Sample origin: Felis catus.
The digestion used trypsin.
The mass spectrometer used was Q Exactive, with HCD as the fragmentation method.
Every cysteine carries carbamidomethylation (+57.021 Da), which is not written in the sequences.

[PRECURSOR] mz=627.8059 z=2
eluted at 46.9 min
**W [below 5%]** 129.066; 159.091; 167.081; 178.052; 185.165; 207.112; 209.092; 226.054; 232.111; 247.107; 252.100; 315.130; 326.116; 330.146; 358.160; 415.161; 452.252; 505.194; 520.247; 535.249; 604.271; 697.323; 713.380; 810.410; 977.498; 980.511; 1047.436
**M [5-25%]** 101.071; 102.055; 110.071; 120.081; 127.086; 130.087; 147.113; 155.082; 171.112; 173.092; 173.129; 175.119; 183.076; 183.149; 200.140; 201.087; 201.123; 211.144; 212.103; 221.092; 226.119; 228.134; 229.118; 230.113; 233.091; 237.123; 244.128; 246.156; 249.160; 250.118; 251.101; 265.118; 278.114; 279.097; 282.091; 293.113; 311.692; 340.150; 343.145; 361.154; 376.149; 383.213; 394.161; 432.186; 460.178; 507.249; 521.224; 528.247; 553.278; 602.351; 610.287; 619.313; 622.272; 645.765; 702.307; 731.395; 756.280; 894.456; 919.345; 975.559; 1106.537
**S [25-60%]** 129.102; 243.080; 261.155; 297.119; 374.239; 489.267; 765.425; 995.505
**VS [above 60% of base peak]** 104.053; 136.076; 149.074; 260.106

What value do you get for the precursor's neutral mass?
Multiplying (m/z − 1.00728) by 2 gives a neutral mass of 1253.597 Da.

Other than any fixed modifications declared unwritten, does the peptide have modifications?
No modifications to list.

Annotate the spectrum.
ion	m/z
y1	147.113
y2	261.155
y3	374.239
y4	489.267
y5	602.351
y6	731.395
y7	894.456
y8	995.505
b2	260.106
b3	361.154
y1-18	129.102
y1-17	130.087
y2-17	244.128
y6-18	713.380
y8-18	977.498
y9-17	1106.537
y9-18^2	553.278
b2-17	243.080
b3-18	343.145
a2	232.111
internal LN-28	200.140
internal ID-28	201.123
internal QT-18	212.103
internal LN	228.134
internal ID	229.118
internal QT	230.113
internal TY-28	237.123
internal TY-18	247.107
internal TY	265.118
internal YE	293.113
internal EID-18	340.150
internal EID	358.160
internal TYE-18	376.149
internal TYE	394.161
internal YEID	521.224
immonium Q	101.071
immonium E	102.055
immonium M	104.053
immonium Y	136.076

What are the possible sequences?
MQTYEIDLNK (confidence 99%)

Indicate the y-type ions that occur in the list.
y1, y2, y3, y4, y5, y6, y7 and y8.

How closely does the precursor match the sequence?
Error +0.8 ppm vs. calculated m/z 627.8054.

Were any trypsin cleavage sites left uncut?
Missed cleavages: none.